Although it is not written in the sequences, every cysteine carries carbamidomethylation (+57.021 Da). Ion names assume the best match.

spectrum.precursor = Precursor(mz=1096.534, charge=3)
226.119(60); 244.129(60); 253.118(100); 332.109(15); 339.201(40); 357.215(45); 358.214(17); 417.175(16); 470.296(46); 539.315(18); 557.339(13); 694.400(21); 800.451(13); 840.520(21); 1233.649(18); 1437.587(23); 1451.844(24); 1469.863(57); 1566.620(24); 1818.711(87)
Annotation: 253.118: y2, 1818.711: y17, 244.129: b2, 357.215: b3, 470.296: b4, 557.339: b5, 840.520: b8, 1469.863: b14, 226.119: b2-H2O, 339.201: b3-H2O, 539.315: b5-H2O, 1451.844: b14-H2O, 332.109: int. SED, 417.175: int. PGFD
Peptide call: DKLISLGLSLKDSVPGFDGAHFYGGSEDESF
Match confidence: 0.60
Next best: nothing close

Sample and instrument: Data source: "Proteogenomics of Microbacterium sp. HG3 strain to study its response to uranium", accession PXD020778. The sample was obtained from Microbacterium sp. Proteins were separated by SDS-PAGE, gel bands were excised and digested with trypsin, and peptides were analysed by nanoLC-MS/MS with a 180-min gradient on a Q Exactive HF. Recorded for this sample: strain: HG3. Proteins were cut into peptides with trypsin. Note that the instrument was Q Exactive HF.